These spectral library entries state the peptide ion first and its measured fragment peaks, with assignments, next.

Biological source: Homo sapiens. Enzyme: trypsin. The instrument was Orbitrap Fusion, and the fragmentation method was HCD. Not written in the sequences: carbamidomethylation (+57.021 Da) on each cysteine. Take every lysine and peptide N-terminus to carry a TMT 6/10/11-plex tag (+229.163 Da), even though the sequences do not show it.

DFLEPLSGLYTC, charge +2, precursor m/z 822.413
120.0806/5 "Imm-F"
133.0425/5 "Imm-C(cam)"
136.0757/18 "Imm-Y"
173.4569/29
175.1187/3
175.1563/4
176.1592/6
179.0485/36 "y1"
183.1487/4
219.0434/3
230.1699/22 "tag ion"
237.1228/5 "internal YT-CO"
262.0860/5 "y2-H2O"
265.1173/6 "internal YT"
271.1291/5
273.2122/23
280.0959/45 "y2"
290.0798/4
291.2228/29
337.1860/5
345.1968/7 "b1"
355.1982/3 "internal PLSG"
371.1895/25
376.2753/10
402.1693/4
416.2253/8
425.1490/7 "y3-H2O"
433.2960/4
443.1591/6 "y3"
472.2977/5
492.2650/12 "b2"
506.3151/3
543.3361/5
577.3565/3 "a3"
603.4034/5
605.3505/19 "b3"
656.4199/5
661.8834/5
688.3595/5
706.3957/7 "a4"
710.8853/7
728.3889/3
734.3931/100 "b4"
768.4240/8
786.4317/15
804.4435/42
831.4473/7 "b5"
898.5464/5
910.4419/4 "y8"
916.5349/5 "a6"
944.5294/16 "b6"
969.5754/5
987.5969/4
1013.5532/6 "b7-H2O"
1031.5681/9 "b7"
1048.5472/4
1060.5875/3 "a8"
1070.5737/9 "b8-H2O"
1088.5844/45 "b8"
1173.6741/9 "a9"
1201.6670/20 "b9"
1364.7329/4 "b10"
1485.8832/4
1486.8864/6
Conf.: firm, 99%

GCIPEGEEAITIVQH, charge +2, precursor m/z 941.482
110.0713/25 "Imm-H"
136.0753/12
138.0548/22
156.0767/66 "y1"
173.4529/56
173.4624/87
175.1187/17
204.0865/10
230.1700/72 "tag ion"
248.1142/13
248.1805/36
249.0991/9
266.1240/19 "y2-H2O"
267.1087/31 "y2-NH3"
268.1646/11
284.1357/12 "y2"
365.2398/13
376.2752/36
383.2041/16 "y3"
393.2326/9
404.8613/9
447.2221/10 "b2"
486.7380/17
513.3598/13
532.3104/13 "a3"
542.2096/16 "internal PEGEE"
551.2575/37
560.3054/68 "b3"
586.7764/15
684.8392/14
693.8419/21
714.4688/25
714.8720/10
786.4044/29 "b5"
795.9199/16
796.4188/23
823.5259/9
860.9229/33
873.4412/10
875.9217/9
902.7739/20
908.9473/100
920.4611/11
932.9554/15
934.4628/16
972.4702/26 "b7"
1053.5354/12
1074.4934/13
1101.5112/38 "b8"
1172.5486/64 "b9"
1220.0494/9
1240.5995/9
1285.6229/40 "b10"
1335.1075/13
1342.6587/9
1357.6173/12
1368.6860/32 "b11-H2O"
1386.6729/26 "b11"
1441.6243/10
1499.7590/19 "b12"
1598.8369/25 "b13"
1661.7604/14
1726.8627/13
1727.8782/16
Conf.: firm, 99%

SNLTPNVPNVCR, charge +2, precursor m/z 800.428
110.0710/5
173.4544/24
173.4641/13
175.1189/24 "y1"
212.1028/15 "internal PN"
230.1701/48 "tag ion"
248.1805/17
289.2073/5 "a1"
311.1703/10 "internal PNV"
317.2017/22 "b1"
318.1224/9 "y2-NH3"
335.1489/6 "y2"
376.2750/8
417.1914/6 "y3-NH3"
431.2450/30 "b2"
471.2031/4 "internal PNVC"
473.3278/23
516.3344/22 "a3"
531.2330/4 "y4-NH3"
544.3288/40 "b3"
572.3080/5
600.3871/4
601.3912/35
617.3828/10 "a4"
627.3668/4 "b4-H2O"
628.2870/19 "y5-NH3"
645.3141/34 "y5"
645.3774/75 "b4"
673.3543/6
716.4155/6
724.3994/8
744.3811/8 "y6"
754.9203/11
767.9164/10
768.4191/100
778.4149/26
778.7497/7
791.4226/17 "p-H2O^2+"
791.9178/55 "p-NH3^2+"
856.4725/34 "b6"
858.4218/5 "y7"
927.5501/22
935.4490/26
938.4421/4 "y8-NH3"
955.4613/83
955.5618/14
964.5212/5
999.4468/8
1012.4978/10
1056.5272/31 "y9"
1063.4996/6
1169.6117/20 "y10"
1265.7012/7 "b10"
1283.6562/17 "y11"
1352.6759/5
1370.6821/25
1379.7050/7
1380.7096/9
1424.7061/6
1425.7152/9
1441.7186/25
1442.7189/45
1443.7218/50
1445.7288/57
Conf.: firm, 99%